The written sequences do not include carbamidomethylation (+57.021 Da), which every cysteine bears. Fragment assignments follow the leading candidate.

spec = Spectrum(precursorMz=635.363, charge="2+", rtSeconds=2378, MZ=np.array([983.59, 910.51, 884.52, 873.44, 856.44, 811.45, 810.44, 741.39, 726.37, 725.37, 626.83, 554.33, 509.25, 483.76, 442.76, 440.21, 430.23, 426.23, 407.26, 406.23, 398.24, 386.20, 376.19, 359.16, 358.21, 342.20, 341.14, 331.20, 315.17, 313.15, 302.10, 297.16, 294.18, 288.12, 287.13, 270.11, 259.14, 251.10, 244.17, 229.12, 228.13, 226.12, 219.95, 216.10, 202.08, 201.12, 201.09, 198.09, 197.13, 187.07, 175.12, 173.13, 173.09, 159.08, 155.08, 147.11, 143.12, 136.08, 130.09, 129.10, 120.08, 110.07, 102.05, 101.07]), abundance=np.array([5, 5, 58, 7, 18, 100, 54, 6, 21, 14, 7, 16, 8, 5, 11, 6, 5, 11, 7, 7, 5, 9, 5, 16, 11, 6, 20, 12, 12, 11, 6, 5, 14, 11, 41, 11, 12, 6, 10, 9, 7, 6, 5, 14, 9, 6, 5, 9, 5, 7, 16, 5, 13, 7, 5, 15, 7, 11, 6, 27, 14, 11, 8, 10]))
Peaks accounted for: 147.11 [y1 +K], 331.20 [y3 +PS], 884.52 [y8], 442.76 [y8²⁺], 983.59 [y9 +V], 159.08 [b2 +AS], 216.10 [b3 +G], 287.13 [b4 +A], 386.20 [b5 +V], 129.10 [y1-H2O], 130.09 [y1-NH3], 198.09 [b3-H2O], 259.14 [a4], 358.21 [a5], 228.13 [int. GAV], 313.15 [int. PTN], 315.17 [int. SGAV], 426.23 [int. PTNL], 554.33 [int. PTNLK]
Best hit: ASGAVPTNLKPSK
P(correct): 0.99
Competing matches: none
Modifications: none
Theoretical neutral mass: 1268.7089 Da
Explained intensity: 36%
Cleavages seen: 6 of 12
From protein: Microtubule-associated protein 1A (MAP1A, P78559)
Residues: 300-312
Taxon: Homo sapiens
Measured neutral mass: 1268.711 Da
Order taken from the database: A1-S2, P6-K10, P11-S12

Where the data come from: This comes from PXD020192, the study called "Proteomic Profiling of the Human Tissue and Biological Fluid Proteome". The sample was taken from Homo sapiens. Conditions of this sample: material: frontal cortex; clinical group: normal. Protein digestion was performed with trypsin. Peptides were fragmented with HCD and the spectra were recorded on Q Exactive HF.